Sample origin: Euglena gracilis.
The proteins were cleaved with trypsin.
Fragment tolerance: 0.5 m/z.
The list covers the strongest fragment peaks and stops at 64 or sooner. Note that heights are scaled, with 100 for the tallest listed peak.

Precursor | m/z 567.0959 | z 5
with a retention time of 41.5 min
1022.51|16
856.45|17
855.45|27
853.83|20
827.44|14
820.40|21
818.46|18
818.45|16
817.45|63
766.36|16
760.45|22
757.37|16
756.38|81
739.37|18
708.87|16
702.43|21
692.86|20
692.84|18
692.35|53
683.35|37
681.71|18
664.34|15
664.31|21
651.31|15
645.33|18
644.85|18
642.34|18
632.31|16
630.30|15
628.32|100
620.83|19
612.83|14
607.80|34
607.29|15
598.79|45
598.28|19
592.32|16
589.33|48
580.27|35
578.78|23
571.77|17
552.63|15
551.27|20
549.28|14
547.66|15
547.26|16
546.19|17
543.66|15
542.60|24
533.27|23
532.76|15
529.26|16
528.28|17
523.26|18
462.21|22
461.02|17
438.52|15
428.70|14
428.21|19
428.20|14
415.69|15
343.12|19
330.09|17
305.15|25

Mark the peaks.
305.15 y3, 628.32 y6, 756.38 y7, 855.45 y8, 330.09 b3, 343.12 b6(2+), 692.35 b13(2+), 523.26 y5-H2O, 739.37 y7-NH3, 683.35 b13-H2O(2+), 607.80 y17(3+) or b11(2+), 757.37 y7 M+1, 856.45 y8 M+1

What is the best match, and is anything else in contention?
EAEIKNGRLAMIGM(ox)FGLEVQSHVTGK
Probability correct: 0.95

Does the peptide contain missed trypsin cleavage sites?
After K5 and R8; 2 in total.

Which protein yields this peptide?
Chloroplast light-harvesting complex I protein Lhca1 (A4QPI5), residues 844 to 869 (other genes whose proteins hold it: 2).

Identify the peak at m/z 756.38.
Ion y7 is the peak at m/z 756.38: the last 7 residues (QSHVTGK), charge 1+.